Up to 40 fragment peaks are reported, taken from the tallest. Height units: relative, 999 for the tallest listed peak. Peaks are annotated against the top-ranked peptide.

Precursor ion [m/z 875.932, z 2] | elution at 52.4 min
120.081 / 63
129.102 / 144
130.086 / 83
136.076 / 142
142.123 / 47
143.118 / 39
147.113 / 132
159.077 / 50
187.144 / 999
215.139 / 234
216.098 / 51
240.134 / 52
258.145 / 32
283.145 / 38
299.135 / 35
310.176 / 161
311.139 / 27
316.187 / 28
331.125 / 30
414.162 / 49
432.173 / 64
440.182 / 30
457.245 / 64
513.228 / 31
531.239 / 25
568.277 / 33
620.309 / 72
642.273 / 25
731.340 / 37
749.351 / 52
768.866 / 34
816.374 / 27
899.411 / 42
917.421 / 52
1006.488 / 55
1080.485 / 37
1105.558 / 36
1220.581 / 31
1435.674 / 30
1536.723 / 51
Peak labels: a2 = 187.144, b2 = 215.139, y2 = 310.176, y1-H2O = 129.102, imm(Y) = 136.076, y1 = 147.113, y1-NH3 = 130.086, y4 = 620.309, y3 = 457.245, imm(F) = 120.081, y7 = 1006.488, internal-EK-H2O = 240.134, y5 = 749.351, internal-TGG = 216.098, y13 = 1536.723, internal-TG = 159.077, internal-YF-CO = 283.145, y5-H2O = 731.340, y8 = 1105.558, y13(2+) = 768.866, internal-KEYF = 568.277, internal-EK = 258.145, y9 = 1220.581, internal-GGTD = 331.125, y12 = 1435.674, internal-EYF = 440.182, b3 = 316.187, internal-YF = 311.139
Matches:
#1 TITGGTDVEKEYFYK 99%
Mods: none | Elemental formula: C80H119N17O27 | Monoisotopic mass: 1749.8461 Da | Explained intensity: 85% | Backbone bonds with an ion: 10 of 14 | Source protein: Oligopeptide/dipeptide ABC transporter, periplasmic peptide-binding protein, putative (TDE_0985, Q73P15) | Location: 299-313 | Measured neutral mass: 1749.849 Da

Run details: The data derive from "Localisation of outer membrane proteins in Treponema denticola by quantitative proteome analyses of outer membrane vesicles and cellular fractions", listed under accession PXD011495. Source organism: Treponema denticola ATCC 35405. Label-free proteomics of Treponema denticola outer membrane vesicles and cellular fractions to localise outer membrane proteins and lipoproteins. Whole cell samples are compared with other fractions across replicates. Experimental condition: strain: ATCC 35405. Protease: trypsin. Instrument and fragmentation method: Q Exactive, HCD.